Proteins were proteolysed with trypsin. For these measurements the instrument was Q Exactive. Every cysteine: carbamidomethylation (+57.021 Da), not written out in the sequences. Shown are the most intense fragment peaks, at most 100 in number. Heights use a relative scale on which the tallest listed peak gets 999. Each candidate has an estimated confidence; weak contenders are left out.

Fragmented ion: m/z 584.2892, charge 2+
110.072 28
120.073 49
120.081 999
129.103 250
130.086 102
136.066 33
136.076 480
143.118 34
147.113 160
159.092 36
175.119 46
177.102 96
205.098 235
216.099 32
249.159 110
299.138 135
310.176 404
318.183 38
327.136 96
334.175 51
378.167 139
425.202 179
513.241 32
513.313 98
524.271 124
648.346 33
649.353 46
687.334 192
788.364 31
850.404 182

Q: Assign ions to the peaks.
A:
- y1 +K, 147.11
- y2 +Y, 310.18
- y3 +D, 425.20
- y4 +V, 524.27
- y5 +Y, 687.33
- y6 +Y, 850.40
- b2 +FG, 205.10
- b3 +L, 318.18
- y1-H2O, 129.10
- y1-NH3, 130.09
- a2, 177.10
- internal-YY-CO, 299.14
- internal-YY, 327.14
- internal-GLY, 334.18
- internal-YVD, 378.17
- imm(F), 120.08
- imm(Y), 136.08

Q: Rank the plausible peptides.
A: FGLYYVDYK - 0.99

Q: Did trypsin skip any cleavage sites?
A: It has none.

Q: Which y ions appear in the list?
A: y1, y2, y3, y4, y5 and y6.

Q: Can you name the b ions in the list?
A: b2 and b3.